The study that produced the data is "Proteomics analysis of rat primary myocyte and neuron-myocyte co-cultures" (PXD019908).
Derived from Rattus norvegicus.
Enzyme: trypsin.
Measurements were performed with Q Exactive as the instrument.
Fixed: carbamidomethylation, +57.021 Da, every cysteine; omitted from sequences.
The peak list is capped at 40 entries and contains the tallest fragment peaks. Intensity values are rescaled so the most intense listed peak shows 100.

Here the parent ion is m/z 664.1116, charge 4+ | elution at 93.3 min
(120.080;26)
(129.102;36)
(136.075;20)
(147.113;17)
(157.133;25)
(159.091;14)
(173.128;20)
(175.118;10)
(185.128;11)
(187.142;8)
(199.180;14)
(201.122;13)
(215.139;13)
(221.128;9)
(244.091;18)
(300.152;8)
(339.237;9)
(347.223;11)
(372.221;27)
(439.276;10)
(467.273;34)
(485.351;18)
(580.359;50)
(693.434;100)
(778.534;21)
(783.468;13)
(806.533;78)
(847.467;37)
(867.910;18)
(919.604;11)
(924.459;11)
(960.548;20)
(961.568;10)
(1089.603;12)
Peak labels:
129.102: y1-H2O+
147.113: y1+
187.142: int LT-CO
215.139: int LT
244.091: int DQ
339.237: int PLK
347.223: b6++
439.276: a4+
467.273: b4+
485.351: y4+
580.359: b5+
693.434: b6+
778.534: a7+
783.468: y8-CH4SO+
806.533: b7+
847.467: y8+
867.910: y16++
919.604: b8+
924.459: y17++
960.548: y9+
1089.603: y10+
Peptide call: RPNVLLLLTDDQDAELGGM[+15.9949]TPLKK
Confidence: 0.90
Not ruled out: none
Chemical formula: C115H197N31O38S
Share of listed intensity explained: 72%
Backbone bonds with an ion: 10 of 23
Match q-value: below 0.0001
Measured neutral mass: 2652.417 Da